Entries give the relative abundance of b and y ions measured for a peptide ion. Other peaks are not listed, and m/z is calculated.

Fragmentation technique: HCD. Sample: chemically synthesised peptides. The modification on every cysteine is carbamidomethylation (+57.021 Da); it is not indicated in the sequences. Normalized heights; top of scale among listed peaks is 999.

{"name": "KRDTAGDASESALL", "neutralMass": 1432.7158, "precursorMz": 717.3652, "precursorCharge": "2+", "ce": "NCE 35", "mzs": [132.102, 245.186, 285.203, 372.685, 400.230, 408.204, 451.720, 501.278, 516.241, 559.757, 595.276, 629.337, 651.818, 744.363, 815.401, 902.433, 1031.475, 1118.507, 1189.544, 1302.628], "intensities": [162, 867, 73, 235, 118, 294, 470, 73, 543, 984, 881, 162, 338, 999, 632, 353, 426, 220, 764, 44], "ion": ["y1", "y2", "b2", "b7++", "b3", "b8++", "b9++", "b4", "b10++", "b11++", "b12++", "b6", "b13++", "b7", "b8", "b9", "b10", "b11", "b12", "b13"]}

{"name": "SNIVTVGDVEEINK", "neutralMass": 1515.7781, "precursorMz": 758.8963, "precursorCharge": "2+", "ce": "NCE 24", "mzs": [147.113, 202.082, 261.156, 315.166, 374.240, 414.235, 503.282, 515.282, 601.817, 614.351, 632.325, 658.359, 671.372, 731.393, 786.399, 846.420, 885.468, 903.442, 1002.510, 1014.510, 1103.558, 1143.553, 1202.626, 1256.637, 1315.710], "intensities": [30, 659, 130, 849, 60, 310, 80, 120, 20, 60, 70, 30, 10, 70, 10, 130, 10, 839, 330, 20, 999, 10, 519, 10, 40], "ion": ["y1", "b2", "y2", "b3", "y3", "b4", "y4", "b5", "y11++", "b6", "y5", "y12++", "b7", "y6", "b8", "y7", "b9", "y8", "y9", "b10", "y10", "b11", "y11", "b12", "y12"]}

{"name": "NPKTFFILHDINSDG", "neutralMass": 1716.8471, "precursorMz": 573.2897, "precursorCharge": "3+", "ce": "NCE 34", "mzs": [191.066, 212.103, 221.126, 278.098, 340.198, 368.195, 441.246, 549.808, 588.314, 607.322, 663.864, 720.885, 735.382, 764.401, 848.466, 961.551], "intensities": [380, 90, 40, 50, 90, 30, 120, 130, 130, 999, 320, 180, 290, 40, 180, 160], "ion": ["y2", "b2", "b4++", "y3", "b3", "b6++", "b4", "b9++", "b5", "b10++", "b11++", "b12++", "b6", "b13++", "b7", "b8"]}

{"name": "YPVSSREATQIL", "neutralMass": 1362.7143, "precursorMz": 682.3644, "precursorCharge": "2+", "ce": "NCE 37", "mzs": [132.102, 245.186, 261.123, 360.192, 445.722, 447.224, 496.246, 560.275, 690.357, 819.400, 830.473, 890.437, 917.505, 991.484, 1004.537, 1103.605, 1119.543, 1200.658], "intensities": [280, 240, 490, 90, 40, 70, 80, 100, 60, 50, 40, 120, 160, 380, 999, 819, 859, 400], "ion": ["y1", "y2", "b2", "b3", "b8++", "b4", "b9++", "b10++", "b6", "b7", "y7", "b8", "y8", "b9", "y9", "y10", "b10", "y11"]}